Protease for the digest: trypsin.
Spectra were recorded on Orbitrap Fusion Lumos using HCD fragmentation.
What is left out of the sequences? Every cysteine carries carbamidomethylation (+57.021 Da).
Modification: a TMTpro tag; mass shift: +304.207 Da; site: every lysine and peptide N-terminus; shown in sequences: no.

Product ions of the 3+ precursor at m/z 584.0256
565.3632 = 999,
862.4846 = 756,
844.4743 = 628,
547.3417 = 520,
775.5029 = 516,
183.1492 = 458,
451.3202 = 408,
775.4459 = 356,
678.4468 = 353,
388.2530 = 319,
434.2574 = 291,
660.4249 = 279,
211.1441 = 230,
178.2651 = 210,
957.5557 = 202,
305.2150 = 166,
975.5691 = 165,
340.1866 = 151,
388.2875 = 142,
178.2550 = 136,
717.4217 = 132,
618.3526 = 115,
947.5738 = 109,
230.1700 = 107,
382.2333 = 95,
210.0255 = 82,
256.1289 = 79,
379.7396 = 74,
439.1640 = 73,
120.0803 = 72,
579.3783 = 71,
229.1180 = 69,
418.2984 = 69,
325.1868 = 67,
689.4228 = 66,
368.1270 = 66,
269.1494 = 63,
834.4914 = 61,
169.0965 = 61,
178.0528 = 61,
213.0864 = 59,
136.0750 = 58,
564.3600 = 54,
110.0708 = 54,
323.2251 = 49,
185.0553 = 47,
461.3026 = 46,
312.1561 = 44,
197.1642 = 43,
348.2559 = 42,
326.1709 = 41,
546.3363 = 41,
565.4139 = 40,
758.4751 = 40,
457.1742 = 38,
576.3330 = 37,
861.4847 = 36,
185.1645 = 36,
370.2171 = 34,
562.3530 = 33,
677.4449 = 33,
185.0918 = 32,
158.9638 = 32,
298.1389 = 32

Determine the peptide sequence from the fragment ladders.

With a charge of 3+, the precursor at m/z 584.0256 amounts to 1749.055 Da as a neutral molecule.

y series, C-terminal residue first, counted from water plus a proton (19.018):
y1 451.3202: +432.3024 = K(+304.21)
y2 565.3632: +114.0430 = N
y3 678.4468: +113.0836 = L/I
y4 775.5029: +97.0561 = P
Subtracting the last y ion from MH+: 974.56 = a gap that this step does not resolve

b series, N-terminal end first, starting from the mass of a proton (1.007):
b1 434.2574: +433.2501 = E with the terminal +304.21
b2 547.3417: +113.0843 = L/I
b3 660.4249: +113.0832 = L/I
b4 775.4459: +115.0210 = D
b5 862.4846: +87.0387 = S
b6 975.5691: +113.0845 = L/I

With a calculated mass of 1749.053 Da, ELLDSLPLNK is the matched peptide. Note that the steps do not separate L from I.

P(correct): 99%
Peaks accounted for: {"y2": 565.3632, "b5": 862.4846, "b5-18": 844.4743, "b2": 547.3417, "y4": 775.5029, "internal LP-28": 183.1492, "y1": 451.3202, "b4": 775.4459, "y3": 678.4468, "y4^2+": 388.2530, "b1": 434.2574, "b3": 660.4249, "internal LP": 211.1441, "b6-18": 957.5557, "intact tag": 305.2150, "b6": 975.5691, "a6": 947.5738, "y4-17^2+": 379.7396, "internal LD": 229.1180, "internal PLN": 325.1868, "a5": 834.4914, "y4-17": 758.4751}